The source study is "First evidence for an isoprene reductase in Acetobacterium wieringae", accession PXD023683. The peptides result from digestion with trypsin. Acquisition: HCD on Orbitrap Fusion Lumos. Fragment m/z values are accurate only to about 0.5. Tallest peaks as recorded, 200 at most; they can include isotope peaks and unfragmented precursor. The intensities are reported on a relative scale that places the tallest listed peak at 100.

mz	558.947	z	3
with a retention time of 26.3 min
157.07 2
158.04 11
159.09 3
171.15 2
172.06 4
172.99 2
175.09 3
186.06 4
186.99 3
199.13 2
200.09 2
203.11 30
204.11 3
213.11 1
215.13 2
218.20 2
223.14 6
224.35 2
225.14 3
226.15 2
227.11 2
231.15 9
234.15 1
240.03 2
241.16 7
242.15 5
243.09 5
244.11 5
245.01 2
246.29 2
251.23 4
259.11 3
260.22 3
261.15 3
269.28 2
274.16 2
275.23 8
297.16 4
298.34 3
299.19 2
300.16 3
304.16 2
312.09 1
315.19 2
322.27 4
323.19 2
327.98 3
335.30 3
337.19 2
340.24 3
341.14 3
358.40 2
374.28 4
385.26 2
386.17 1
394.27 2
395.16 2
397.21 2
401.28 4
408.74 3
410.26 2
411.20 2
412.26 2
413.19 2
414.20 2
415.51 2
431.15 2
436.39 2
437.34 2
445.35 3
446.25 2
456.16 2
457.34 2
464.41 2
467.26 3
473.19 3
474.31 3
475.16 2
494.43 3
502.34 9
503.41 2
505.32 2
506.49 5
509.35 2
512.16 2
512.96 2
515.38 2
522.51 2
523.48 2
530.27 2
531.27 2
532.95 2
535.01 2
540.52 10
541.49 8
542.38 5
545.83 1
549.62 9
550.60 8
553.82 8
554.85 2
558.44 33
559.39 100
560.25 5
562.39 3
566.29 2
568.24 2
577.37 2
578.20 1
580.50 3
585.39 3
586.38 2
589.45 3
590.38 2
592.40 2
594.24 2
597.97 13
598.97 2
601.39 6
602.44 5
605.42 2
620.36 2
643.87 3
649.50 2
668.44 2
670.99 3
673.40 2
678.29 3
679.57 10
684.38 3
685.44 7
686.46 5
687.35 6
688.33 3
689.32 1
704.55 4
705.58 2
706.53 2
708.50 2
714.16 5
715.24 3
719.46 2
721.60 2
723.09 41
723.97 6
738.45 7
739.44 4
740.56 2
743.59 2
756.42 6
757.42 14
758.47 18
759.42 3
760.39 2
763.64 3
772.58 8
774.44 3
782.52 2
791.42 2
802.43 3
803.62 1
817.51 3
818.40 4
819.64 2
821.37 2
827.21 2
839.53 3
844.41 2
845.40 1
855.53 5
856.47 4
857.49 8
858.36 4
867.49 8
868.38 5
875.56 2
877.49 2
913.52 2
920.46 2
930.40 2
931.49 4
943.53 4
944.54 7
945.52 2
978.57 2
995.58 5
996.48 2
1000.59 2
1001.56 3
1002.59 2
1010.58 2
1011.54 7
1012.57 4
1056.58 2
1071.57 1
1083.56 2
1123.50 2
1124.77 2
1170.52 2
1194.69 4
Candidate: MVSYAQQEHVGAVGAK [confident]
Modified residues: none; Formula: C72H115N21O23S; Intensity explained: 22%; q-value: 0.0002; Order not shown by the fragments: A5-Q6, A15-K16
Fragment annotation:
  203.11 a2
  218.20 y2
  223.14 y5^2+
  231.15 b2
  275.23 y3
  300.16 b3-H2O
  374.28 y4
  445.35 y5
  502.34 y6
  503.41 y6 iso1
  597.97 y12^2+
  601.39 y7
  679.57 y13^2+
  723.09 y14^2+
  738.45 y8
  739.44 y8 iso1
  772.58 y15^2+
  867.49 y9
  868.38 y9 iso1
  995.58 y10
  996.48 y10 iso1
  1194.69 y12